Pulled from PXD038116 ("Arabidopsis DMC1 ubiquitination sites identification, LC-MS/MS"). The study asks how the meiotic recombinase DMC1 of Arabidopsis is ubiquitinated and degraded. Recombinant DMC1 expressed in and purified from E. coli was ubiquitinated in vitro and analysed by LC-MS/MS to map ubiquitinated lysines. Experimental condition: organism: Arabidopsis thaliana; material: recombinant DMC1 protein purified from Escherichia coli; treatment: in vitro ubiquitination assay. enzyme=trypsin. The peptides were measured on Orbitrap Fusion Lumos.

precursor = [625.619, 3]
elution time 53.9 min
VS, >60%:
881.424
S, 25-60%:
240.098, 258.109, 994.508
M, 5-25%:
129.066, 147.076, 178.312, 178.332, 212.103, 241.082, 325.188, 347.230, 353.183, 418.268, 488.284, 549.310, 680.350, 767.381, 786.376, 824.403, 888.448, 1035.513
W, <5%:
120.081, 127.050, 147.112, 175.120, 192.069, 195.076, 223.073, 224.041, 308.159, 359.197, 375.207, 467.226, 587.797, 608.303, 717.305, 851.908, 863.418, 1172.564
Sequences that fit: {"GDMGDVQHFADDVIAQ[+0.9840]R": "85%"}
PTMs: deamidation on Q16
Elemental formula: C78H119N23O29S
Calculated monoisotopic mass: 1873.8265 Da
What each peak is:
| m/z | ion |
|---|---|
| 175.120 | y1 |
| 488.284 | y4 |
| 888.448 | y8 |
| 1035.513 | y9 |
| 1172.564 | y10 |
| 786.376 | y14++ |
| 851.908 | y15++ |
| 120.081 | immonium F |